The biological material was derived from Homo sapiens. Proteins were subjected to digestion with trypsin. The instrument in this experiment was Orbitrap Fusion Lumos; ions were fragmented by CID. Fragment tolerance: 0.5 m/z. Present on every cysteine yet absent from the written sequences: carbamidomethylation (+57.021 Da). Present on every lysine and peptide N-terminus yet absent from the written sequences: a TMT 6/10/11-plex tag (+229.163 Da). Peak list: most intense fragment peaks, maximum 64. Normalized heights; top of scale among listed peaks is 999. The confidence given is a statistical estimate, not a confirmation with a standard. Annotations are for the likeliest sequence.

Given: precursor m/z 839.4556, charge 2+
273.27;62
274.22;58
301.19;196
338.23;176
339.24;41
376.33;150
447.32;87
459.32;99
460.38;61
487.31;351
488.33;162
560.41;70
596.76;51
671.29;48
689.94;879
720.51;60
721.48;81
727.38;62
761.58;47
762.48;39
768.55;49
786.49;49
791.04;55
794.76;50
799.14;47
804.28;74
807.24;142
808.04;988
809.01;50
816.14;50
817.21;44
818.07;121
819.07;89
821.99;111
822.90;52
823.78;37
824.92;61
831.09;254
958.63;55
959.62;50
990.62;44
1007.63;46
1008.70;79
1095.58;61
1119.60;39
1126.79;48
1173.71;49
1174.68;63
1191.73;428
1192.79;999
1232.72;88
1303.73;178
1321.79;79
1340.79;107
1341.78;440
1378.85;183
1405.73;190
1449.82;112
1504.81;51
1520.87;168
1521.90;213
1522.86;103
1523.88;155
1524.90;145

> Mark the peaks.
1191.73	y9
487.31	b2
301.19	b1
376.33	y1
459.32	a2
447.32	y2
560.41	y3
1174.68	y9-NH3
273.27	a1
720.51	y4
958.63	b7
1173.71	y9-H2O
671.29	b4
1007.63	y7
990.62	y7-NH3

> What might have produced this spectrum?
AWPSGTECIAK, firm

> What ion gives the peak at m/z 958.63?
The peak at m/z 958.63 comes from b7, that is, the first 7 residues (AWPSGTE), charge 1+.

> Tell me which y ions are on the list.
y1, y2, y3, y4, y7 and y9.

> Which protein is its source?
Tyrosine-protein kinase CSK (CSK, P41240), residues 7 to 17.